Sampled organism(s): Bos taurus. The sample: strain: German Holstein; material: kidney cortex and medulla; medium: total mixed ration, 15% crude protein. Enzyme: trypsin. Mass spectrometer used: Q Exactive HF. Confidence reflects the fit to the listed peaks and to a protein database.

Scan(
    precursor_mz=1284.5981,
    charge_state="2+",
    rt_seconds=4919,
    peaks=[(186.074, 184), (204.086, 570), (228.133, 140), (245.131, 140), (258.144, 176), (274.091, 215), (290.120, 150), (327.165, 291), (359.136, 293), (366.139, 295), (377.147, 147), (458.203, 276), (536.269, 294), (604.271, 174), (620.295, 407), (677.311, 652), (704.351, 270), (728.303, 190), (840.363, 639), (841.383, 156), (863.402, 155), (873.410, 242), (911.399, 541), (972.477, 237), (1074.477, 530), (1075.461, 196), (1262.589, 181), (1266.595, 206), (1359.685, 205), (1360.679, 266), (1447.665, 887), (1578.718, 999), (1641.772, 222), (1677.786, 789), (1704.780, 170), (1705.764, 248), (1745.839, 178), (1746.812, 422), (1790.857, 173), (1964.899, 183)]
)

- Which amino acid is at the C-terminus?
  Lysine (K)

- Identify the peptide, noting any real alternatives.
  SAMSVQSSLVMYPIYAYGSEEQK
Conf.: very high

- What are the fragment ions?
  {"228.133": "internal-VQ", "258.144": "y(2)-17", "290.120": "b(3)", "359.136": "b(4)-18", "377.147": "b(4)", "458.203": "b(5)-18", "604.271": "b(6)", "620.295": "y(5)", "677.311": "y(6)", "840.363": "y(7)", "873.410": "b(9)-18", "911.399": "y(8)", "972.477": "b(10)-18", "1074.477": "y(9)", "1266.595": "b(12)-18", "1447.665": "y(12)", "1578.718": "y(13)", "1677.786": "y(14)", "1790.857": "y(15)", "1964.899": "y(17)"}

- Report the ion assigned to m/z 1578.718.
  What appears at m/z 1578.718 is y(13), namely the last 13 residues (MYPIYAYGSEEQK), charge 1+.

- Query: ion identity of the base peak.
  m/z 1578.718, ion y(13), the last 13 residues (MYPIYAYGSEEQK), charge 1+.

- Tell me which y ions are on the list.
  y5, y6, y7, y8, y9, y12, y13, y14, y15 and y17.

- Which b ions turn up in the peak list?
  b3, b4 and b6.